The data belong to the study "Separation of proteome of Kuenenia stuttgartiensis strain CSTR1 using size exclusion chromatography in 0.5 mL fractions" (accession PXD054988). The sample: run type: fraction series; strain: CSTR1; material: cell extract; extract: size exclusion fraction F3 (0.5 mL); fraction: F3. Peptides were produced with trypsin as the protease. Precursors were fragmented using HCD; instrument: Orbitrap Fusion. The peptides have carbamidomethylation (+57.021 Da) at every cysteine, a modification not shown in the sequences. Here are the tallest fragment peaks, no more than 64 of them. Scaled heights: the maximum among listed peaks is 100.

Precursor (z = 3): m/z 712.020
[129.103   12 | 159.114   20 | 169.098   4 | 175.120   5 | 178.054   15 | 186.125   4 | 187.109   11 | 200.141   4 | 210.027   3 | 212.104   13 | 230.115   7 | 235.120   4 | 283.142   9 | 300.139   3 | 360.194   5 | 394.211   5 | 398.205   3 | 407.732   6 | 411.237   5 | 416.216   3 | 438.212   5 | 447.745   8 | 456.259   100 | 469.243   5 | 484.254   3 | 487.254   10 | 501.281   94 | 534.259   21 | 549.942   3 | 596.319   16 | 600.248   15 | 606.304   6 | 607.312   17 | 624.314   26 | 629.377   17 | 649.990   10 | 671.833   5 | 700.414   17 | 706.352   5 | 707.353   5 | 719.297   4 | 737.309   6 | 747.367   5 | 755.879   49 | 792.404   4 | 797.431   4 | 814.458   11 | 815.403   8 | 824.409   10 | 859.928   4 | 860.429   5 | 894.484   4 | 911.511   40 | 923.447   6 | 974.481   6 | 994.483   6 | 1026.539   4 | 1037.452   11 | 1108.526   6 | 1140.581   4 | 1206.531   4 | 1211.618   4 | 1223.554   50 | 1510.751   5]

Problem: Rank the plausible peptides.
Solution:
  SVTQAHPAMANDPNAKPTGAR - confident, 99%

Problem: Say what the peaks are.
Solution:
mz,ion
175.120,y(1)
501.281,y(5)
629.377,y(6)
700.414,y(7)
814.458,y(8)
407.732,y(8) 2+
911.511,y(9)
456.259,y(9) 2+
1026.539,y(10)
1140.581,y(11)
1211.618,y(12)
671.833,y(13) 2+
707.353,y(14) 2+
1510.751,y(15)
755.879,y(15) 2+
824.409,y(16) 2+
859.928,y(17) 2+
974.481,y(19) 2+
649.990,y(19) 3+
187.109,b(2)
416.216,b(4)
487.254,b(5)
624.314,b(6)
792.404,b(8)
923.447,b(9)
994.483,b(10)
1108.526,b(11)
1223.554,b(12)
484.254,y(5)-NH3
797.431,y(8)-NH3
894.484,y(9)-NH3
447.745,y(9)-NH3 2+
747.367,y(15)-NH3 2+
815.403,y(16)-H2O 2+
169.098,b(2)-H2O
398.205,b(4)-H2O
469.243,b(5)-H2O
1206.531,b(12)-NH3
159.114,a(2)
596.319,a(6)
706.352,parent-NH3 3+
200.141,int(AK)
212.104,int(PN)
230.115,int(TQ)
235.120,int(HP)
283.142,int(PNA)
300.139,int(PAM)
411.237,int(PNAK)
438.212,int(TQAH)
600.248,int(PAMAND)
860.429,y(17) 2+ iso1